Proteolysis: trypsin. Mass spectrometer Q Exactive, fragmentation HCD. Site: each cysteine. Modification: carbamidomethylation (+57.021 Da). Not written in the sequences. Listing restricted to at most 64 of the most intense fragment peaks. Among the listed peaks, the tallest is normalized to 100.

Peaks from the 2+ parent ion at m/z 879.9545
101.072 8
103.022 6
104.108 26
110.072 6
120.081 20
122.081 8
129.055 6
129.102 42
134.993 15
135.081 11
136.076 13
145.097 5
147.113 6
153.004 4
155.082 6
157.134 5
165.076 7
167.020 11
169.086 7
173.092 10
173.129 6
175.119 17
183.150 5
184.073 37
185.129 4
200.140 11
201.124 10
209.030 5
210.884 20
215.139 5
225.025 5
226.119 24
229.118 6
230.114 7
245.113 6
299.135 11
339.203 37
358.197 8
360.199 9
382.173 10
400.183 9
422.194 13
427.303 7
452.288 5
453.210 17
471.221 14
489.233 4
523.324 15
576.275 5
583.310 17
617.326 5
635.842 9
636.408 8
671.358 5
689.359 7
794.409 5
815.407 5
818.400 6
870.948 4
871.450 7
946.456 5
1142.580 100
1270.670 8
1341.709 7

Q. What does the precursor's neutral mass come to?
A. (m/z − 1.00728) × 2 = 1757.894 Da.

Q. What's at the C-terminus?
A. The residue is arginine (R).

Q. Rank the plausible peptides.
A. TAGSTAKPVQEISEAGGR 99%

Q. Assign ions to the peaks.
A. y1 (175.119) | y4 (360.199) | y6 (576.275) | y7 (689.359) | y8 (818.400) | y9 (946.456) | y11 (1142.580) | y13 (1341.709) | y13++ (671.358) | b2 (173.092) | b3 (230.114) | b6 (489.233) | b7 (617.326) | b13 (1270.670) | b13++ (635.842) | b2-H2O (155.082) | b4-H2O (299.135) | b5-H2O (400.183) | b6-H2O (471.221) | b12-H2O++ (583.310) | a2 (145.097) | p-H2O++ (870.948) | Q immonium (101.072) | p-H2O++ isotope (871.450)